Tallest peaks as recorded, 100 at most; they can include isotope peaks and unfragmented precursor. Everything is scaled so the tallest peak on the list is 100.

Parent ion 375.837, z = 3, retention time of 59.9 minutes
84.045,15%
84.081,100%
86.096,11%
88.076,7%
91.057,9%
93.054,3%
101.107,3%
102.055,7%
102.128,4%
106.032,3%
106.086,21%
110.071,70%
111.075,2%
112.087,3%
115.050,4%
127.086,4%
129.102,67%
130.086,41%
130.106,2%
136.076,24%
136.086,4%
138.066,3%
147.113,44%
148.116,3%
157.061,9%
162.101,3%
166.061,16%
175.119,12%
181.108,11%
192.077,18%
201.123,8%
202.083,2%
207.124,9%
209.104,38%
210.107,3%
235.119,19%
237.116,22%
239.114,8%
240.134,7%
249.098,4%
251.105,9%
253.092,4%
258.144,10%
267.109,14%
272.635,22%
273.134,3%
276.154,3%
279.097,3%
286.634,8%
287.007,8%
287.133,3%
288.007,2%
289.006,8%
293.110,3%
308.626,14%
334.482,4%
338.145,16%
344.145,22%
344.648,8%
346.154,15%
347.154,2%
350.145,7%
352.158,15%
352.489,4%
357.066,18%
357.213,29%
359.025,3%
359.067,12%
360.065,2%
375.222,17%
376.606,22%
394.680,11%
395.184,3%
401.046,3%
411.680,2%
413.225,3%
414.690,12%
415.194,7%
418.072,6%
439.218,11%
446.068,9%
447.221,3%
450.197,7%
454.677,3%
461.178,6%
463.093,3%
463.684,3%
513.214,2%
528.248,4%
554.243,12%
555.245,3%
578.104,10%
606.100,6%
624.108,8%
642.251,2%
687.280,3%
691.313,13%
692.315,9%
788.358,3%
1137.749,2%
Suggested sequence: AHEPHDYEK
Match confidence: 99%
Other possibilities: nothing close
Modifications: none | Explained intensity: 55% | Precursor neutral mass: 1124.489 Da
What each peak is: imm(E-18) (84.045), imm(K-17) (84.081), imm(K) (101.107), imm(E) (102.055), imm(H) (110.071), imm(H) M+1 (111.075), y1-18 (129.102), y1-17 (130.086), y1-18 M+1 (130.106), imm(Y) (136.076), y1 (147.113), y1 M+1 (148.116), a2 (181.108), b2 (209.104), b2 M+1 (210.107), y2-18 (258.144), y2 (276.154), b5^2+ (286.634), b5^2+ M+1 (287.133), b3 (338.145), b6^2+ (344.145), b6^2+ M+1 (344.648), y5^2+ (346.154), internal PHD (350.145), y8^3+ (352.158), y6^2+ (394.680), y6^2+ M+1 (395.184), y3 (439.218), y7-18^2+ (450.197), y4 (554.243), y4 M+1 (555.245), internal PHDYE (642.251), b6 (687.280), y5 (691.313), y5 M+1 (692.315), y6 (788.358)

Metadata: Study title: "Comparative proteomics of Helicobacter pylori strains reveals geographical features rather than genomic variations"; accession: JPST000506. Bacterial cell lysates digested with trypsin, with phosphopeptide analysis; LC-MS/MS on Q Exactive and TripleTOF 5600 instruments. Recorded for this sample: organism: Helicobacter pylori. Enzyme: trypsin.